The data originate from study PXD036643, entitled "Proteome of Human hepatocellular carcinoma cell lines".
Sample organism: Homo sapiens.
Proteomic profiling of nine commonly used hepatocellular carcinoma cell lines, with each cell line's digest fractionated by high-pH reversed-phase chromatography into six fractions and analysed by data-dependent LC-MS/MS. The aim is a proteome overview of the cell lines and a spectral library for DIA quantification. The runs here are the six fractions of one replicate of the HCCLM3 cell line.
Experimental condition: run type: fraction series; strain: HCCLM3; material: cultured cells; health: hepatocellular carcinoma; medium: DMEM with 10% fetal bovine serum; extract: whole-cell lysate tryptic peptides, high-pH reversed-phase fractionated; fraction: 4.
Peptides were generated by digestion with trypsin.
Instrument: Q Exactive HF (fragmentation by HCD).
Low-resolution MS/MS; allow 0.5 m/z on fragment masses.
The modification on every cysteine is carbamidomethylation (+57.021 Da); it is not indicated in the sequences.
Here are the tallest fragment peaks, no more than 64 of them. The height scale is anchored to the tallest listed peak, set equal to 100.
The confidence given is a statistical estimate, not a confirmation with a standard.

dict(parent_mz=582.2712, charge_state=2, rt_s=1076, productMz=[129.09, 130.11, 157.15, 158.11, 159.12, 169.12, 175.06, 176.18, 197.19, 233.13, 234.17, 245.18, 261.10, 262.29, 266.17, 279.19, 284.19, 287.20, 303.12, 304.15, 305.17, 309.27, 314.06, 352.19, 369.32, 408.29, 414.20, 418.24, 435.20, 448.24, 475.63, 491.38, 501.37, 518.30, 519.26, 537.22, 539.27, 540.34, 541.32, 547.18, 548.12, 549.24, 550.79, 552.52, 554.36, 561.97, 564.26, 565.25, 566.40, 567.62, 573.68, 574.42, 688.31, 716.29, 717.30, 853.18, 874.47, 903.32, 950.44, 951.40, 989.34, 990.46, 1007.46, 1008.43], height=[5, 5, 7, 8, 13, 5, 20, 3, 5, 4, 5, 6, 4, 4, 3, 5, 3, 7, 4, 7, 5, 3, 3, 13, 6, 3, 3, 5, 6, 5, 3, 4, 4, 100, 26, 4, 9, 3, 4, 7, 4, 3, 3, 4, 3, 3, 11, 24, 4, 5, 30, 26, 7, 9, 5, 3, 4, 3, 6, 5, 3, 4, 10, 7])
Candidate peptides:
1) RGPSSCAWSR	very strong, 99%
Chemical formula: C47H74N18O15S
Theoretical neutral mass: 1162.5302 Da
Explained intensity: 35%
Cleavages seen: 6 of 9
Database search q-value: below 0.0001
Protein's organism: Homo sapiens
Observed mass: 1162.528 Da
Order taken from the database: P3-C6
Labelled peaks:
| m/z | ion |
|---|---|
| 129.09 | a1 |
| 157.15 | y1-H2O |
| 158.11 | y1-NH3 |
| 159.12 | immonium W |
| 175.06 | y1 |
| 197.19 | b2-NH3 |
| 245.18 | y2-NH3 |
| 262.29 | y2 |
| 448.24 | y3 |
| 519.26 | y4 |
| 573.68 | p-H2O++ |
| 688.31 | a7 |
| 716.29 | b7 |
| 717.30 | b7 M+1 |
| 950.44 | y8 |
| 951.40 | y8 M+1 |
| 990.46 | y9-NH3 |
| 1007.46 | y9 |
| 1008.43 | y9 M+1 |